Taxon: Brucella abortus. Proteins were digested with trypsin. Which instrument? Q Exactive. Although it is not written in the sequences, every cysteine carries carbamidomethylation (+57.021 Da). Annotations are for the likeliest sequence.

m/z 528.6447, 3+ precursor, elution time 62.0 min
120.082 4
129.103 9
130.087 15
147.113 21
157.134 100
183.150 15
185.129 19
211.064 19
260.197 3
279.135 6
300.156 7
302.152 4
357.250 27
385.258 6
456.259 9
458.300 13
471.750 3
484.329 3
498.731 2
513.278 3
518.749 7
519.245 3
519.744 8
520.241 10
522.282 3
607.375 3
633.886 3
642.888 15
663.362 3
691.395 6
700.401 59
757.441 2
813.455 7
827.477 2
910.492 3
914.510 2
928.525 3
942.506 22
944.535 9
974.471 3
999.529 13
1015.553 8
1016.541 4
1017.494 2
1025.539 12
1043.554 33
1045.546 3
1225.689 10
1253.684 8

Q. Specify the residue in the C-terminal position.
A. K, that is, lysine.

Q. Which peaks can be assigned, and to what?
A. [(147.113, "y1"), (260.197, "y2"), (357.250, "y3"), (458.300, "y4"), (607.375, "y10 2+"), (642.888, "y11 2+"), (700.401, "y12 2+"), (185.129, "b2"), (300.156, "b3"), (129.103, "y1-H2O"), (130.087, "y1-NH3"), (633.886, "y11-H2O 2+"), (691.395, "y12-H2O 2+"), (157.134, "a2"), (456.259, "int DALR"), (120.082, "F immonium")]

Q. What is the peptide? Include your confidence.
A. AIDALRPFLETPIK (confidence 99%)